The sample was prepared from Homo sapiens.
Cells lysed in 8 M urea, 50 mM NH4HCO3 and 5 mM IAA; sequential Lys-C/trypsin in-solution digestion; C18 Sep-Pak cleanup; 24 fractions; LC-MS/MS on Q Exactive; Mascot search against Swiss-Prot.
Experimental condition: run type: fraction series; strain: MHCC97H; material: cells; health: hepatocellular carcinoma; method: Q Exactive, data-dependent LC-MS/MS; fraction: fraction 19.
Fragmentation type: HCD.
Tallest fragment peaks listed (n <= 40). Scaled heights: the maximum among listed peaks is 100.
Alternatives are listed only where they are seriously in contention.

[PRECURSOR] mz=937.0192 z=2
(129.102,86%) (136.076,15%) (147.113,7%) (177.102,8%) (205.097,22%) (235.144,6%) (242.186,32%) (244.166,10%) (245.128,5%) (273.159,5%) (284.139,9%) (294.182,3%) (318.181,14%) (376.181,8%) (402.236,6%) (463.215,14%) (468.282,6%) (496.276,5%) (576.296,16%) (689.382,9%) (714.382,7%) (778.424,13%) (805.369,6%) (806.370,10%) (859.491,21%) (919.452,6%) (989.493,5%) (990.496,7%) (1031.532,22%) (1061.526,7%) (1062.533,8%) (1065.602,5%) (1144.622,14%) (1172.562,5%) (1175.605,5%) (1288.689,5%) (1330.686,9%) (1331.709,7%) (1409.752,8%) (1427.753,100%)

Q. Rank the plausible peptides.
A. GFLKPWLGDGLLLSGGDK (confidence 0.90)

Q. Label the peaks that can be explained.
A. 147.113 y1+; 376.181 y4+; 463.215 y5+; 576.296 y6+; 689.382 y7+; 859.491 y9+; 1031.532 y11+; 1144.622 y12+; 1330.686 y13+; 1427.753 y14+; 714.382 y14++; 778.424 y15++; 205.097 b2+; 318.181 b3+; 129.102 y1-H2O+; 1409.752 y14-H2O+; 177.102 a2+; 242.186 internal LK; 284.139 internal PW

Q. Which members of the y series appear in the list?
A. y1, y4, y5, y6, y7, y9, y11, y12, y13, y14 and y15.

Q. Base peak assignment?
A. You are looking at y14+ at m/z 1427.753, which corresponds to the last 14 residues (PWLGDGLLLSGGDK), charge 1+.

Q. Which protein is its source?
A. Cytochrome P450 4F11 (CYP4F11, Q9HBI6), residues 126 to 143.